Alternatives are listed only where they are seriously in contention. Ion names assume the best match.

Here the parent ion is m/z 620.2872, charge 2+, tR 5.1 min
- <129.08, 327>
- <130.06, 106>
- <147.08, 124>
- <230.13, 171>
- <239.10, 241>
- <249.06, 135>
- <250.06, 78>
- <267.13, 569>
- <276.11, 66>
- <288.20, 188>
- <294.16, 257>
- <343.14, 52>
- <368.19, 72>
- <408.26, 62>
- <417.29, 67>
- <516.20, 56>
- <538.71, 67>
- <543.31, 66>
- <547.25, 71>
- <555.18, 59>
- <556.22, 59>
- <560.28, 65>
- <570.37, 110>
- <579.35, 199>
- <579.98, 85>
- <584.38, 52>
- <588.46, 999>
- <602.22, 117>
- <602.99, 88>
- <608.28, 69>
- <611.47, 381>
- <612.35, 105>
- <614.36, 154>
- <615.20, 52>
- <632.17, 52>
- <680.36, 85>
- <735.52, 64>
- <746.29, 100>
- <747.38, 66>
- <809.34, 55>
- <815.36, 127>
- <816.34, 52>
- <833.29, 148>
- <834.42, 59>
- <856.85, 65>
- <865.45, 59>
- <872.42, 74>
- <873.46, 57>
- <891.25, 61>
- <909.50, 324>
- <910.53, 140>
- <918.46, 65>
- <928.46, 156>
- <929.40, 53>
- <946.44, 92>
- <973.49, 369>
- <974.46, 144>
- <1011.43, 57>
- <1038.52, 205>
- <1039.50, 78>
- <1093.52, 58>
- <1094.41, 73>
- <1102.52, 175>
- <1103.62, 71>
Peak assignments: 147.08 y1 | 294.16 y2 | 608.28 y5 | 872.42 y7 | 973.49 y8 | 1102.52 y9 | 267.13 b2 | 368.19 b3 | 632.17 b5 | 746.29 b6 | 833.29 b7 | 946.44 b8 | 1093.52 b9 | 129.08 y1-H2O | 276.11 y2-H2O | 249.06 b2-H2O | 614.36 b5-H2O | 815.36 b7-H2O | 928.46 b8-H2O | 239.10 a2 | 918.46 a8 | 611.47 parent-H2O++ | 615.20 b5-H2O isotope | 834.42 b7 isotope | 974.46 y8 isotope | 1103.62 y9 isotope
Proposed peptide: HETTYNSIM[+15.9949]K (prob. 99%)
PTMs: oxidation on M9
Mass error: -0.2 ppm
Bond coverage: 8 of 9
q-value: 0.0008
Observed mass: 1238.560 Da
Peptide ends: one end was not made by the enzyme
Residues whose order the peaks leave open: T4-Y5

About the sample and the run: Species sampled: Homo sapiens. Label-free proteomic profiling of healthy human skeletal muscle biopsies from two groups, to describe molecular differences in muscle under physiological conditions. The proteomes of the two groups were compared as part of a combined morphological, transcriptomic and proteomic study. The sample: material: skeletal muscle biopsy; clinical group: healthy (no neuromuscular disorder); extract: whole tissue protein lysate, tryptic digest. Proteins were cut into peptides with trypsin. Fragment spectra were generated by HCD and measured on Orbitrap Fusion Lumos. Fragments were measured at unit resolution, so match them within 0.5 m/z.